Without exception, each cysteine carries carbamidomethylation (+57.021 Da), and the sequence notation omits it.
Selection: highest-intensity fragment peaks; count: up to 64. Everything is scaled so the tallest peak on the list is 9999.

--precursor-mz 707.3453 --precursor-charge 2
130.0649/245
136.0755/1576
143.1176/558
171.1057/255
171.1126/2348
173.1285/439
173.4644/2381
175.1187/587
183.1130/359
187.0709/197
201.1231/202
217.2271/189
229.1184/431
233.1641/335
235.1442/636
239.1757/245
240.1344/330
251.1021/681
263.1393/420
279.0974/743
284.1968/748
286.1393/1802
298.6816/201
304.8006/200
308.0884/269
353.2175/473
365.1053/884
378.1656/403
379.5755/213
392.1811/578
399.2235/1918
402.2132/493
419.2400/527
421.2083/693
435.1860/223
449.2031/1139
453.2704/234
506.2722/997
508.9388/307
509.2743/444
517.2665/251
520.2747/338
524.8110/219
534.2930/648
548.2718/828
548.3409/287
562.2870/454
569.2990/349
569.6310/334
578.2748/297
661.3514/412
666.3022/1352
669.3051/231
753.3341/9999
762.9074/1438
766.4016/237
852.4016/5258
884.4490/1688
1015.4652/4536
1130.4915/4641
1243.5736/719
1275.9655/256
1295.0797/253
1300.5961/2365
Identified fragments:
ion	m/z
y1+	175.1187
y3+	419.2400
y4+	506.2722
y5+	666.3022
y6+	753.3341
y7+	852.4016
y8+	1015.4652
y9+	1130.4915
y10+	1243.5736
y11+	1300.5961
b2+	171.1126
b3+	284.1968
b4+	399.2235
b5+	562.2870
b6+	661.3514
y3-NH3+	402.2132
a2+	143.1176
a5+	534.2930
internal LD-CO	201.1231
internal LD	229.1184
internal YV-CO	235.1442
internal DY-CO	251.1021
internal YV	263.1393
internal DY	279.0974
internal GLD	286.1393
internal DYV	378.1656
internal LDY	392.1811
internal GLDY	449.2031
immonium Y	136.0755
Sequences that fit: {"LGLDYVSCSPFR": "tentative, 50%", "IGLDYVSCSPFR": "tentative, 50%"}
The I/L forms fit the peaks equally well.
Measured neutral mass: 1412.676 Da

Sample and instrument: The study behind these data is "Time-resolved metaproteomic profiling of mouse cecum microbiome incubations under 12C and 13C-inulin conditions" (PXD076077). Protease: trypsin. Mass spectrometer: Orbitrap Fusion. Fragmentation method: HCD.